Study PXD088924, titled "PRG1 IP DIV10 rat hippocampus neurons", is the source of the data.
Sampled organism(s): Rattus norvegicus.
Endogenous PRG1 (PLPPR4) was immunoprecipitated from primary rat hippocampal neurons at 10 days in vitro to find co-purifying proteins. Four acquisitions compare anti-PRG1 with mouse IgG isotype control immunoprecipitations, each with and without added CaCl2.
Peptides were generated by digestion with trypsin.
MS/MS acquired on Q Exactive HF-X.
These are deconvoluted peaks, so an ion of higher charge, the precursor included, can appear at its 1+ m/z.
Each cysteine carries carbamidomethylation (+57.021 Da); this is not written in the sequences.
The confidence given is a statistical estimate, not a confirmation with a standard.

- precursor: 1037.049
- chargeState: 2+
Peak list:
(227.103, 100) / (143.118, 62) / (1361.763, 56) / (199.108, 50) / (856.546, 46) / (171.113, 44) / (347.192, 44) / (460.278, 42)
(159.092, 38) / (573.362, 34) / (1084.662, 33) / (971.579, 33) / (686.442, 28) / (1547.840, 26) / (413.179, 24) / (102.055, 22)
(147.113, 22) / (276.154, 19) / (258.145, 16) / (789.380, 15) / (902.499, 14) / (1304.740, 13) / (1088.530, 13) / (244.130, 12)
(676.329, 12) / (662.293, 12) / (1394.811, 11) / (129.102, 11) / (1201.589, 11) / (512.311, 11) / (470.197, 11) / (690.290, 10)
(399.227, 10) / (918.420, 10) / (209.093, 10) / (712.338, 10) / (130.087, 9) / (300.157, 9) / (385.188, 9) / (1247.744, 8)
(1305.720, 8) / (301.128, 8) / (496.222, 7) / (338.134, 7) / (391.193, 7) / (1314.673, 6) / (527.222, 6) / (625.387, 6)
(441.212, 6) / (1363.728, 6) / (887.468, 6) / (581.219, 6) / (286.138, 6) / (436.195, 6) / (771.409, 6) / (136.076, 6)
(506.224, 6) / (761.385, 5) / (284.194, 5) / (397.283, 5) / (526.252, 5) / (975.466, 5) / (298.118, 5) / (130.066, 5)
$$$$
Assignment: GLEPEWGGYLDGLLLLAEK
Confidence: very high
Modified residues: none; Elemental formula: C97H149N21O29; Calculated monoisotopic mass: 2072.0830 Da; Cleavages seen: 15 of 18; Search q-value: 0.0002; From protein: Glypican-2 (Gpc2, P51653); Protein positions: 288-306; Taxon: Rattus norvegicus; Order taken from the database: G1-L2, P4-E5, G12-L13
Assignments:
147.11	y1
276.15	y2
347.19	y3
460.28	y4
573.36	y5
686.44	y6
856.55	y8
971.58	y9
1084.66	y10
1247.74	y11
1304.74	y12
1361.76	y13
1547.84	y14
887.47	y16^2
171.11	b2
300.16	b3
526.25	b5
712.34	b6
129.10	y1-H2O
130.09	y1-NH3
258.15	y2-H2O
143.12	a2
199.11	int. EP-CO
209.09	int. EP-H2O
227.10	int. EP
284.19	int. GLL
286.14	int. LDG
301.13	int. WGG
397.28	int. GLLL
399.23	int. LDGL
413.18	int. PEW
527.22	int. PEWGG
690.29	int. PEWGGY
102.06	imm. E
136.08	imm. Y
159.09	imm. W